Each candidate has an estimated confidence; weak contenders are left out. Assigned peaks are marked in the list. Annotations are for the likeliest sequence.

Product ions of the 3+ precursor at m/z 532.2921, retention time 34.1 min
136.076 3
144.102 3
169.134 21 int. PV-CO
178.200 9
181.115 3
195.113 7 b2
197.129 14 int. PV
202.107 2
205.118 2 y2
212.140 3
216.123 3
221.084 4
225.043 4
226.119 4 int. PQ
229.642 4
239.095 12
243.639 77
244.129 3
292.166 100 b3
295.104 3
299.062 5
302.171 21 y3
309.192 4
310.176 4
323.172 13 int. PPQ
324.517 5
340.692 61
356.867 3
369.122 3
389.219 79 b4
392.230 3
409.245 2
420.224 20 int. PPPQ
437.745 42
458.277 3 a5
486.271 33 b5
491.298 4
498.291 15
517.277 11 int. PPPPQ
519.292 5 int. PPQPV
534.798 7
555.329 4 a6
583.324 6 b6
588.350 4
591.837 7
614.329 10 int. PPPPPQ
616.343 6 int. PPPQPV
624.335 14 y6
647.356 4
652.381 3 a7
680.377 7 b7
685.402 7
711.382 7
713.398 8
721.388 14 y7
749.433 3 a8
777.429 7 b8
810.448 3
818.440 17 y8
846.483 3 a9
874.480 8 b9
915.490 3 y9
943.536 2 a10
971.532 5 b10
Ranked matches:
#1 PPPPPPPPPPPPQPVS [firm]
PTMs: none
Elemental formula: C78H115N17O19
Precursor mass error: -0.7 ppm
Share of listed intensity explained: 57%
Cleavages seen: 11 of 15
Organism: Physcomitrium patens
Observed mass: 1593.854 Da

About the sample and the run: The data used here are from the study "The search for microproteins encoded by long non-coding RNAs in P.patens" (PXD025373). The specimen is from Physcomitrium patens. Peptidomic mass spectrometry of the moss Physcomitrella patens was used to validate translation of small open reading frames predicted in long non-coding RNAs. Sample conditions: material: gametophore; extract: endogenous peptides. The spectra come from peptides that were not subjected to protease digestion. Setup: Q Exactive HF, HCD.